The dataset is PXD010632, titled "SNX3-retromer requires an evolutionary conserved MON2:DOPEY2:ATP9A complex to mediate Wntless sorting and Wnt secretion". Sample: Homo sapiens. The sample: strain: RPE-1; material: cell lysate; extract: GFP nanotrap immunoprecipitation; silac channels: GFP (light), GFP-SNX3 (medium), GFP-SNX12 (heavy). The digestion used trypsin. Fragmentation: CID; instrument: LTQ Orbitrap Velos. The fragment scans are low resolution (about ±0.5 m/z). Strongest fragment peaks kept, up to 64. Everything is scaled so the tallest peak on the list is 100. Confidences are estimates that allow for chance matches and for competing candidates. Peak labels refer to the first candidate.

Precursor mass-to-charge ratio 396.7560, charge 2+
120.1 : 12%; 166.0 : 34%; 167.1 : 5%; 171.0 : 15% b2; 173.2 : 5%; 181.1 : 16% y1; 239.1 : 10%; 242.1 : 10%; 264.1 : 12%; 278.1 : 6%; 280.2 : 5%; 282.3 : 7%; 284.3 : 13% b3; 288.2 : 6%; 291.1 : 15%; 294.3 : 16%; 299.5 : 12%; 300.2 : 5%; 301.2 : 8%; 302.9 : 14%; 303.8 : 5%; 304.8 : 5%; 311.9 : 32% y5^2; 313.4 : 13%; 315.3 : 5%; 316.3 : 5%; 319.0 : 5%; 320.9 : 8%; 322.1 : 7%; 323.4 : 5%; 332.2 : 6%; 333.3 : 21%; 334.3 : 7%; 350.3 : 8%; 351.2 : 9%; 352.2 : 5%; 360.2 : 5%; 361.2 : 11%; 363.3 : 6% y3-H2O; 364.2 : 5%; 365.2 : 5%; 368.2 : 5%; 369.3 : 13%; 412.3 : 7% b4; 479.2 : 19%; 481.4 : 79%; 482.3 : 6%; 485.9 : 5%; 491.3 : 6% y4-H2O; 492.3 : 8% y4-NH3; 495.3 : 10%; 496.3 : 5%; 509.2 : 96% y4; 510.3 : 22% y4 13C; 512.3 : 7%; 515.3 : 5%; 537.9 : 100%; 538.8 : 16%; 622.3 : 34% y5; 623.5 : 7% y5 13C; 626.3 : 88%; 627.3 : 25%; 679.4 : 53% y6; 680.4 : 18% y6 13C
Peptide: LGLQSLR[+6.0201]
Probability: 0.99
Elemental formula: C28[13C]6H63N11O10 | Calculated mass: 791.4961 Da | Error: +1.7 ppm | Matched intensity: 32% | Source protein: ADP-ribosylation factor 4 (ARF4, P18085) | Location: 143-149 | Protein's organism: Homo sapiens